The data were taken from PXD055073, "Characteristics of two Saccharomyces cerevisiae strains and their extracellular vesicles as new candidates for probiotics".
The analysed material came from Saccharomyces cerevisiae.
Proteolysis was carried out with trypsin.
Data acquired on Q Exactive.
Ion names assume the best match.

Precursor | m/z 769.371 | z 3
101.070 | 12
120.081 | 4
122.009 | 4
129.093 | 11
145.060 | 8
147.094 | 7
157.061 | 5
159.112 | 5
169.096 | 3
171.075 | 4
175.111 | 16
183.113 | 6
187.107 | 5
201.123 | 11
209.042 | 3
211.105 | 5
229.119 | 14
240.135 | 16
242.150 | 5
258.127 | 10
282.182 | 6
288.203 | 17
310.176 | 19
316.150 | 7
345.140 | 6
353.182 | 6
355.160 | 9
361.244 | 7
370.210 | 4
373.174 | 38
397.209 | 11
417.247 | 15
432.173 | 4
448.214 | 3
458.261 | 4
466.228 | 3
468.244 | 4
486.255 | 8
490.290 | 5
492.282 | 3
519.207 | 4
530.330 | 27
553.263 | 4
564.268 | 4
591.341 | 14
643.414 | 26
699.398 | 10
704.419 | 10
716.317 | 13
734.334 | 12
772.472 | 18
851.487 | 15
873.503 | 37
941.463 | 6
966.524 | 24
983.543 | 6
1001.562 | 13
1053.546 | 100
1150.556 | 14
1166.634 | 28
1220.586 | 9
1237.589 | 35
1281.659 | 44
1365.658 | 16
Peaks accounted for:
* 288.203 = y2 +LR
* 417.247 = y3 +E
* 530.330 = y4 +I
* 643.414 = y5 +I
* 873.503 = y7 +TE
* 1001.562 = y8 +Q
* 1150.556 = y9 +C(mmts)
* 1237.589 = y10 +S
* 1365.658 = y11 +Q
* 211.105 = b2 +(pyro)-QV
* 310.176 = b3 +V
* 397.209 = b4 +S
* 941.463 = b9
* 492.282 = y8-H2O²⁺
* 466.228 = b5-H2O
* 553.263 = b6-H2O
* 183.113 = a2
* 282.182 = a3
* 345.140 = internal SEQ
* 370.210 = internal QLQ
* 432.173 = internal SSEQ
* 101.070 = imm(Q)
Peptide call: (pyro)-QVVSSSEQLQSC(mmts)QTEIIELR
Est. probability: 99%
Formula: C95H160N26O36S2; Intensity explained: 35%; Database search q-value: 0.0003; Measured neutral mass: 2305.091 Da; Residues whose order the peaks leave open: Q1-V2, S5-L9, T14-E15, L19-R20
Further peaks fit a co-eluting peptide: GSIDISDFLTETIK, 2+, precursor 769.90. Ions: b2 145.060, y3 361.244, b4 373.174, b5 486.255, y4 490.290, y6 704.419, y7 851.487, y9 1053.546, y10 1166.634, y11 1281.659